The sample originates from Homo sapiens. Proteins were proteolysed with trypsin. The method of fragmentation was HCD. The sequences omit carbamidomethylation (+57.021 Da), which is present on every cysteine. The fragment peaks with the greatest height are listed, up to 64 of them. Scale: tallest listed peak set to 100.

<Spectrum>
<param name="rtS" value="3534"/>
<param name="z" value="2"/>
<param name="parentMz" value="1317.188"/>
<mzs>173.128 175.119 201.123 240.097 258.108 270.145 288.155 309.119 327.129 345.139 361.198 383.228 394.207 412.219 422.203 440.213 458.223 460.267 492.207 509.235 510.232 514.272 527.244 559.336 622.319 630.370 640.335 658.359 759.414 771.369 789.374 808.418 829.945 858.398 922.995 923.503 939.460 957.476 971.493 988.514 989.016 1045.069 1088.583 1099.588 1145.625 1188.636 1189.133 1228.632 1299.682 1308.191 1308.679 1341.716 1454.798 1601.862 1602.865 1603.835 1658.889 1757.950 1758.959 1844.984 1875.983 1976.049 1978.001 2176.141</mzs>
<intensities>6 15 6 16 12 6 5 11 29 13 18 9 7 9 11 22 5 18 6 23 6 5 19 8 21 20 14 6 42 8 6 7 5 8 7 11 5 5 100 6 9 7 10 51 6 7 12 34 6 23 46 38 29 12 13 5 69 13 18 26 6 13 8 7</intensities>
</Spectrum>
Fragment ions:
- 175.119: y1
- 361.198: y2
- 460.267: y3
- 559.336: y4
- 630.370: y5
- 759.414: y6
- 971.493: y8
- 1099.588: y9
- 1228.632: y10
- 1341.716: y11
- 1454.798: y12
- 1601.862: y13
- 1658.889: y14
- 829.945: y14²⁺
- 1757.950: y15
- 1844.984: y16
- 922.995: y16²⁺
- 1976.049: y17
- 988.514: y17²⁺
- 1045.069: y18²⁺
- 2176.141: y19
- 1088.583: y19²⁺
- 1188.636: y21²⁺
- 258.108: b2
- 345.139: b3
- 458.223: b4
- 789.374: b7
- 240.097: b2-H2O
- 327.129: b3-H2O
- 440.213: b4-H2O
- 527.244: b5-H2O
- 640.335: b6-H2O
- 771.369: b7-H2O
- 858.398: b8-H2O
- 957.476: b9-H2O
- 1308.191: p-H2O²⁺
- 1308.679: p-NH3²⁺
- 173.128: int SI-CO
- 201.123: int SI
- 270.145: int SIS-H2O
- 288.155: int SIS
- 923.503: y16²⁺ iso1
- 989.016: y17²⁺ iso1
- 1189.133: y21²⁺ iso1
- 1602.865: y13 iso1
- 1758.959: y15 iso1
Suggested sequence: EQSISLMSVGFLLEKPDEAVVWR
Confidence: 99%
Formula: C119H189N29O36S
Monoisotopic mass: 2632.3571 Da
Intensity explained: 85%
Cleavages seen: 20 of 22
Protein: Cytosolic Fe-S cluster assembly factor NUBP2 (NUBP2, Q9Y5Y2)
Observed mass: 2632.361 Da